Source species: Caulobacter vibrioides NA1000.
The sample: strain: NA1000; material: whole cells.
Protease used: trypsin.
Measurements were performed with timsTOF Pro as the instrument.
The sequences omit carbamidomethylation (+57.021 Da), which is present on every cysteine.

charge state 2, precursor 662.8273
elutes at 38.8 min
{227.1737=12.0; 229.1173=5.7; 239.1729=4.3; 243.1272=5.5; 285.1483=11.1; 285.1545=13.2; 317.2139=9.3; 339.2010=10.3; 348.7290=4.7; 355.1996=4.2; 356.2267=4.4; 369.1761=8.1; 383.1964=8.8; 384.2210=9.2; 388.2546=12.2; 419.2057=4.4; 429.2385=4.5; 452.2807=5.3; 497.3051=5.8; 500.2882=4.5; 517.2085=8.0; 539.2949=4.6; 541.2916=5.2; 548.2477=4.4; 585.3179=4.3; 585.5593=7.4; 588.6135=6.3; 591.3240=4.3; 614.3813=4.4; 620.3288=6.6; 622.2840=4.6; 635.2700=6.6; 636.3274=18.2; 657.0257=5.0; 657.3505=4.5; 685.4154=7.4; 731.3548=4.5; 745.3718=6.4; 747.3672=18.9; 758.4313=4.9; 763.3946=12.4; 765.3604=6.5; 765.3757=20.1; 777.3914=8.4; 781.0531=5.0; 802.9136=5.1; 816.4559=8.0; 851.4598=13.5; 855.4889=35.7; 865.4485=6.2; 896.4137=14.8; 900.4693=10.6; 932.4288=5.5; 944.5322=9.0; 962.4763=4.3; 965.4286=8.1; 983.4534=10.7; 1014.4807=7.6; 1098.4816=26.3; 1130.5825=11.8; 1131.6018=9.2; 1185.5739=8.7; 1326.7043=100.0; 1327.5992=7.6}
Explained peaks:
317.2139 y3
636.3274 y6
765.3757 y7
383.1964 y7++
896.4137 y8
983.4534 y9
1098.4816 y10
227.1737 b2
429.2385 b4
747.3672 y7-H2O
965.4286 y9-H2O
Putative IDs: {"LLDSMEGFDGLK": 0.99}
PTMs: none
Calculated monoisotopic mass: 1323.6381 Da
Matched intensity: 24%
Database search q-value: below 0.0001
Protein: D-alanyl-D-alanine serine-type carboxypeptidase CrbA (crbA, A0A0H3C8K5)
Taxon: Caulobacter vibrioides
Neutral mass: 1323.640 Da
Residues the ladder does not order: G7-D9, G10-K12